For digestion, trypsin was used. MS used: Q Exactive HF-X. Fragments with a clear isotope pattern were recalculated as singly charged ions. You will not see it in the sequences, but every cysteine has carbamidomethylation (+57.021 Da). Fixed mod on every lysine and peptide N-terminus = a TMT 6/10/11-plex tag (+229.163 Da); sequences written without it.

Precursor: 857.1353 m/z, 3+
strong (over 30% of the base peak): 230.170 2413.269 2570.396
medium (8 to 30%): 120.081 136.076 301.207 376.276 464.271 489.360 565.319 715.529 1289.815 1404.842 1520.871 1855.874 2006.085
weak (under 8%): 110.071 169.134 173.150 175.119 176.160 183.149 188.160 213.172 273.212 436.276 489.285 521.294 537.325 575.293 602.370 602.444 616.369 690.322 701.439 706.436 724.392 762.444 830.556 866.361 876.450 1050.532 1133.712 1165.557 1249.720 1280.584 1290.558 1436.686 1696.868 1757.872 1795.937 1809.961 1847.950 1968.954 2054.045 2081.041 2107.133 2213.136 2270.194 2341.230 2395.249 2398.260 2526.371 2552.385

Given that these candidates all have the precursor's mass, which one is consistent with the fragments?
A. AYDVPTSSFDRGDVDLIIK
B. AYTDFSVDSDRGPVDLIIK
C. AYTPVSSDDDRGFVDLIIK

Candidate C, AYTPVSSDDDRGFVDLIIK.

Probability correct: 99%
Peak labels:
mz,ion
120.081,imm(F)
136.076,imm(Y)
230.170,cleaved tag
273.212,a_1
301.207,b_1
376.276,y_1
436.276,a_2
464.271,b_2
489.360,y_2
537.325,a_3
565.319,b_3
602.444,y_3
715.529,y_4
830.556,y_5
1050.532,b_8
1133.712,y_8
1165.557,b_9
1280.584,b_10
1289.815,y_9
1404.842,y_10
1436.686,b_11
2081.041,b_17